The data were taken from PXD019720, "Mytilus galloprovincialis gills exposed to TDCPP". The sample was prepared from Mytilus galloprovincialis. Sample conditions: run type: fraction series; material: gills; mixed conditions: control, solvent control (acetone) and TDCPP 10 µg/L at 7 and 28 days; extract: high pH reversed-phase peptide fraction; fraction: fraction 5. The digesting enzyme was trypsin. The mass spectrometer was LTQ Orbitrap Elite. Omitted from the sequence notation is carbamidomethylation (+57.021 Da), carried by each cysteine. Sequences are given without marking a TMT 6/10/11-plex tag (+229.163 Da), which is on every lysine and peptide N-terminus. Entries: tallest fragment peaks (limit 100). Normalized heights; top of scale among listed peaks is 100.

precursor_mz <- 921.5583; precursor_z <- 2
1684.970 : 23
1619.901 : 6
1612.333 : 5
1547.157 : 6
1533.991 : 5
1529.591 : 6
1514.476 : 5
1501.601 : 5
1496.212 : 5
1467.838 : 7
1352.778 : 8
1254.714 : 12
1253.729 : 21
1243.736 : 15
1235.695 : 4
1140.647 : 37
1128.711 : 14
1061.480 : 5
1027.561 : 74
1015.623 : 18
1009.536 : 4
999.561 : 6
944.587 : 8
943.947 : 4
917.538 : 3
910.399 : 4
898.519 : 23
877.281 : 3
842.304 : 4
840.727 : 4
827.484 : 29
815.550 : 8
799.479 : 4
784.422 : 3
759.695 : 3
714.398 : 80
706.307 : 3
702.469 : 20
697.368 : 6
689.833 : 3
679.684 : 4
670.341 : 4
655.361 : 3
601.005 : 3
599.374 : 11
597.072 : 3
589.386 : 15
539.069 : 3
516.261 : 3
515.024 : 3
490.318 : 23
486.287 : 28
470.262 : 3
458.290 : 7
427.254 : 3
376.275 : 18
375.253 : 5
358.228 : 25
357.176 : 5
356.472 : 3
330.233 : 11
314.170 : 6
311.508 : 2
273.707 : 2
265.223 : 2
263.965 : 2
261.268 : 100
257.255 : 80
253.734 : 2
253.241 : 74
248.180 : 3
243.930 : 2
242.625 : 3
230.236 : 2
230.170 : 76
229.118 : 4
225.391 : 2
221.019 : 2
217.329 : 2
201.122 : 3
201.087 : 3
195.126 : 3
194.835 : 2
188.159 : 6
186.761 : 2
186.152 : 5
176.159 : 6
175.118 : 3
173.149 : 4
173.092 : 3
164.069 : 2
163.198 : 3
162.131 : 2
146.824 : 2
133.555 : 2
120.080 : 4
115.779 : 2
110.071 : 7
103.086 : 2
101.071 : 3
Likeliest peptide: QQLDLAELLVNK (0.99)
Elemental formula: C77[13C]8H146N18[15N]2O24; Theoretical neutral mass: 1841.1028 Da; Precursor error: -0.4 ppm; Backbone bonds with an ion: 11 of 11; Protein: RING-type E3 ubiquitin transferase (MGAL_10B063918, A0A8B6CCB1); Residues: 1211-1222; Protein's organism: Mytilus galloprovincialis; Order taken from the database: none
Peak assignments: imm. Q (101.071); internal AE-CO (173.092); internal AE (201.087); internal LD-CO (201.122); internal LD (229.118); whole tag (230.170); internal LAE (314.170); a1 (330.233); internal QLD (357.176); b1 (358.228); y1 (376.275); internal LAEL (427.254); a2 (458.290); internal QLDL (470.262); b2 (486.287); y2 (490.318); y3 (589.386); b3 (599.374); b4-NH3 (697.368); y4 (702.469); b4 (714.398); y5 (815.550); b5 (827.484); b6 (898.519); a7 (999.561); b7 (1027.561); y8 (1128.711); b8 (1140.647); y9 (1243.736); b9 (1253.729)